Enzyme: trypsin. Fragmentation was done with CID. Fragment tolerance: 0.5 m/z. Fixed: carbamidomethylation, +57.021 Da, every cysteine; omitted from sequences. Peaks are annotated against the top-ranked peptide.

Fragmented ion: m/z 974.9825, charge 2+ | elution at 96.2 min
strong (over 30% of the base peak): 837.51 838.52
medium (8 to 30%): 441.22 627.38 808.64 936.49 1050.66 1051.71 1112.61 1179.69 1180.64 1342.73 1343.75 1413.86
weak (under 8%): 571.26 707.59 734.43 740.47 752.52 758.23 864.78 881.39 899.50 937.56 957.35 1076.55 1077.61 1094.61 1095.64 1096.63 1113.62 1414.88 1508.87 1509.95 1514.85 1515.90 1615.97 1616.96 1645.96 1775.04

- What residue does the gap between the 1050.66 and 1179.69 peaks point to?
  The match is glutamate (E): gap 129.03, residue mass 129.04.

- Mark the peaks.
  441.22	y3 +HER
627.38	y4 +W
740.47	y5 +L
837.51	y6 +P
936.49	y7 +V
1050.66	y8 +N
1179.69	y9 +E
1342.73	y10 +Y
1413.86	y11 +A
707.59	y11(2+)
1514.85	y12 +T
758.23	y12(2+)
1615.97	y13 +T
808.64	y13(2+)
899.50	b8
1112.61	b10 +NV
1508.87	b13 +PLW
1645.96	b14 +H
1775.04	b15 +E
752.52	b7-18
881.39	b8-18
1094.61	b10-18
1095.64	b10-17
838.52	y6 iso1
937.56	y7 iso1
1051.71	y8 iso1
1096.63	b10-17 iso1
1113.62	b10 iso1
1180.64	y9 iso1
1343.75	y10 iso1
1414.88	y11 iso1
1509.95	b13 iso1
1515.90	y12 iso1
1616.96	y13 iso1

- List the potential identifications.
  1. GYITTAYENVPLWHER (almost certain)